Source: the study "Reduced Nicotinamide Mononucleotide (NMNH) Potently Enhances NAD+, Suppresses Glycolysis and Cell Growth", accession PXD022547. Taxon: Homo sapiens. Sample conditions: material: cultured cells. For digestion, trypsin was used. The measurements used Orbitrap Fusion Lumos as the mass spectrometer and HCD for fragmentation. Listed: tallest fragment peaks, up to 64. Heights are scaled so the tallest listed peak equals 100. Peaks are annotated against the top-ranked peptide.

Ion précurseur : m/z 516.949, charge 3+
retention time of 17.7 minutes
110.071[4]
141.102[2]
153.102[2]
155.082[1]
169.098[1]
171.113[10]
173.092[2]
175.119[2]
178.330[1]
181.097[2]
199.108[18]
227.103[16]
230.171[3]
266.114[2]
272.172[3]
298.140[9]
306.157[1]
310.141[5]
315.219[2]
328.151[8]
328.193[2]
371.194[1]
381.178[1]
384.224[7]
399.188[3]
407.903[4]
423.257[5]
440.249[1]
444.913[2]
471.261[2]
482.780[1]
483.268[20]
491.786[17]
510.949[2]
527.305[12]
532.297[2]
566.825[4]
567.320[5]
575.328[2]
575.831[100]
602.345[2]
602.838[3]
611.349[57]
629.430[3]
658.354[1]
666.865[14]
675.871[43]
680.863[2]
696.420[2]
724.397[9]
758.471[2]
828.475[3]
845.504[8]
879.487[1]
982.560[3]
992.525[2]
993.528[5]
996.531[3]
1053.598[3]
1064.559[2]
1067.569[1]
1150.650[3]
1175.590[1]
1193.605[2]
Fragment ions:
mz,ion
175.12,y1 +R
272.17,y2 +P
629.43,y3 +K[TMT6plex]
315.22,y3^2
758.47,y4 +E
845.50,y5 +S
423.26,y5^2
982.56,y6 +H
491.79,y6^2
1053.60,y7 +A
527.31,y7^2
1150.65,y8 +P
575.83,y8^2
611.35,y9^2 +A
407.90,y9^3
675.87,y10^2 +E
724.40,y11^2 +P
199.11,b2 +TP
328.15,b3 +E
399.19,b4 +A
828.48,y5-NH3
482.78,y6-H2O^2
483.27,y6-NH3^2
566.83,y8-H2O^2
567.32,y8-NH3^2
602.35,y9-H2O^2
602.84,y9-NH3^2
666.87,y10-H2O^2
181.10,b2-H2O
310.14,b3-H2O
381.18,b4-H2O
171.11,a2
371.19,a4
510.95,precursor-H2O^3
141.10,internal AP-CO
169.10,internal AP
227.10,internal PE
298.14,internal PEA
306.16,internal PAH
879.49,internal PAHSEK[TMT6plex]
110.07,Imm-H
230.17,cleaved tag
Peptide call: TPEAPAHSEK[TMT6plex]PR (prob. 0.99)
Chemical formula: C64[13C]4H110N19[15N]O21; Cleavages seen: 11 of 11; Precursor neutral mass: 1547.825 Da